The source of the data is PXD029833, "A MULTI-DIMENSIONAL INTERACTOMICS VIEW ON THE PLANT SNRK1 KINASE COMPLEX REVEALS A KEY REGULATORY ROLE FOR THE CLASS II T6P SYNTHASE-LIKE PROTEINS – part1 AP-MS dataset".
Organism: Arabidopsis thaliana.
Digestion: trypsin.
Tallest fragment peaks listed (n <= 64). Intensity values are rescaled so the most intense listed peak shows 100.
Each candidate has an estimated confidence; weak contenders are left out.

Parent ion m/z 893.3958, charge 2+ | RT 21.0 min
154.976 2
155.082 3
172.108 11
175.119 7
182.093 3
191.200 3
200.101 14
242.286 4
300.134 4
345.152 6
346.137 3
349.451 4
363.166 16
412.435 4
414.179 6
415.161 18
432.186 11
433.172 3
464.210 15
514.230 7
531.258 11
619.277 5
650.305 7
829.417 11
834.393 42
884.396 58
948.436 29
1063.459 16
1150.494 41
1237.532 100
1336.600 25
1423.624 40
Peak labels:
  1237.532 y12
  884.396 precursor-H2O++
  834.393 y8
  1150.494 y11
  1423.624 y14
  948.436 y9
  1336.600 y13
  363.166 b3
  1063.459 y10
  464.210 y4
  200.101 b2
  172.108 a2
  432.186 b4-H2O
  531.258 b5-H2O
  650.305 y6
  175.119 y1
  345.152 b3-H2O
  619.277 y12++
  346.137 b3-NH3
  182.093 b2-H2O
  433.172 b4-NH3
Peptide: QAYSVSSDNPSSVSSDR, secure
Molecular formula: C71H112N22O32; Share of listed intensity explained: 87%; Cleavages seen: 11 of 16; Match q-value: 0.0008; Protein's organism: Arabidopsis thaliana; Measured neutral mass: 1784.777 Da; Cleavage: one end was not made by the enzyme